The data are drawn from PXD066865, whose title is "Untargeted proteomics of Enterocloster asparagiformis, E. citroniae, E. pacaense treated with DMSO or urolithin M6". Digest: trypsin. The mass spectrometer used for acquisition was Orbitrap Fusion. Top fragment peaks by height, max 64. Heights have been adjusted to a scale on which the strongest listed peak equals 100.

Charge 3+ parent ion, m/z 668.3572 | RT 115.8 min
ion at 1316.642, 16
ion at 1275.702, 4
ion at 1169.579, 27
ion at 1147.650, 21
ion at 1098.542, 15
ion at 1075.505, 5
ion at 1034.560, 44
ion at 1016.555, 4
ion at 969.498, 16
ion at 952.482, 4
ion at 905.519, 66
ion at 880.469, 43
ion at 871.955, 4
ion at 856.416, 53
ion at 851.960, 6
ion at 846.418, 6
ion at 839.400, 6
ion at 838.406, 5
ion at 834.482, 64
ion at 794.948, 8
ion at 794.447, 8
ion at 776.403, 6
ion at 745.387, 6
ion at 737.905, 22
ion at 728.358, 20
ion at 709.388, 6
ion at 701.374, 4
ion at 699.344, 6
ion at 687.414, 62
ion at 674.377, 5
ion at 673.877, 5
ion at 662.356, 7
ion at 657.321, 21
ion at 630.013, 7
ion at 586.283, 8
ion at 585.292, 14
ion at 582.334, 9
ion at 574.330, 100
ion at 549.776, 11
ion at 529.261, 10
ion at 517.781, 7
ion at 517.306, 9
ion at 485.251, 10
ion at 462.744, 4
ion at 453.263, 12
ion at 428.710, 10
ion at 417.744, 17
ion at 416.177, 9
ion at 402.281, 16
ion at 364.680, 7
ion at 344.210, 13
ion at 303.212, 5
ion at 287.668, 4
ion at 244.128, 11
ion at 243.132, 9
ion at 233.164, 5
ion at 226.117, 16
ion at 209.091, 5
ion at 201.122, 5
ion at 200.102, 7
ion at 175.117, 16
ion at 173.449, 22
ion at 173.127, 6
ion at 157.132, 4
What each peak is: 175.117 (y1); 303.212 (y2); 402.281 (y3); 517.306 (y4); 574.330 (y5); 287.668 (y5++); 687.414 (y6); 344.210 (y6++); 834.482 (y7); 417.744 (y7++); 905.519 (y8); 453.263 (y8++); 1034.560 (y9); 517.781 (y9++); 1147.650 (y10); 1275.702 (y11); 673.877 (y12++); 709.388 (y13++); 737.905 (y14++); 794.447 (y15++); 851.960 (y16++); 880.469 (y17++); 630.013 (y18+++); 244.128 (b2); 416.177 (b4); 529.261 (b5); 586.283 (b6); 657.321 (b7); 728.358 (b8); 364.680 (b8++); 856.416 (b9); 428.710 (b9++); 969.498 (b10); 485.251 (b10++); 1098.542 (b11); 549.776 (b11++); 1169.579 (b12); 585.292 (b12++); 1316.642 (b13); 1016.555 (y9-H2O); 871.955 (y17-NH3++); 226.117 (b2-H2O); 838.406 (b9-H2O); 952.482 (b10-NH3); 662.356 (p-H2O+++); 200.102 (AQ internal); 243.132 (LE internal); 674.377 (y12++ isotope); 794.948 (y15++ isotope)
Leading candidate: DKGDLGAAQLEAFIGDVKR
Certainty: 99%
Modified residues: none
Chemical formula: C87H143N25O29
Monoisotopic mass: 2002.0484 Da
Mass error: +0.7 ppm
Intensity explained: 90%
Bond coverage: 18 of 18
Protein: Threonine--tRNA ligase (thrS, C0CWD1)
Location: 559-577
Precursor neutral mass: 2002.050 Da
Residues the ladder does not order: none